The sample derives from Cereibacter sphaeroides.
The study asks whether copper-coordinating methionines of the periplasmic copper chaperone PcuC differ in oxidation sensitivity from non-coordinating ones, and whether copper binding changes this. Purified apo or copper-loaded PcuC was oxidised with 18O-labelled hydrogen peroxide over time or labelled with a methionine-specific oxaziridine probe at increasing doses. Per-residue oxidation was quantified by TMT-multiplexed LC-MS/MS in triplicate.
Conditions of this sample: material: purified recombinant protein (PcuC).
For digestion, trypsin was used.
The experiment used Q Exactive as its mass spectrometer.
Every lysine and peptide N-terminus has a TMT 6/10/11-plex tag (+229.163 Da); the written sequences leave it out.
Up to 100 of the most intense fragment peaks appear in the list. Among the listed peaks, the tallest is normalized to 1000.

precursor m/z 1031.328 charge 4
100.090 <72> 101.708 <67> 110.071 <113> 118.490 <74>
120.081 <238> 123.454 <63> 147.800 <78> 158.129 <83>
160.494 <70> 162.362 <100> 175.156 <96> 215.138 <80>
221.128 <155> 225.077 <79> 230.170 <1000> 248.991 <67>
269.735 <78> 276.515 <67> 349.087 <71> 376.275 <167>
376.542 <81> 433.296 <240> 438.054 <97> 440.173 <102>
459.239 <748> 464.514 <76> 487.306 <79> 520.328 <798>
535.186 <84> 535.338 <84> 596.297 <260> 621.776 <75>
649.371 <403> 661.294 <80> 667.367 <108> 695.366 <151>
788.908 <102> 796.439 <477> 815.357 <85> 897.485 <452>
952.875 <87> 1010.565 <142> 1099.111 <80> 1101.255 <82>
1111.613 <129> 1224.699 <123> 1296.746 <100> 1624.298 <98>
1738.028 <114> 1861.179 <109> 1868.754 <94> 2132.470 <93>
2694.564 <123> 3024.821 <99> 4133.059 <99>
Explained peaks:
y1 +K 376.275
y2 +G 433.296
y3 +S 520.328
y4 +E 649.371
y5 +F 796.439
y6 +T 897.485
y7 +L 1010.565
y8 +T 1111.613
y9 +L 1224.699
b3 +GGD 459.239
b4 +H 596.297
b5 +V 695.366
a5 667.367
int LT 215.138
int KE 487.306
imm(H) 110.071
imm(F) 120.081
cleaved tag 230.170
Possible sequences:
  GGDHVM(ox)LMGLTKPLKEGDEIALTLTFESGK selected as M+2, 0.50
  GGDHVMLM(ox)GLTKPLKEGDEIALTLTFESGK selected as M+2, 0.40
The peaks do not settle the modification site.
From protein: Copper chaperone PCu(A)C (RSP_2017, Q3J4W6)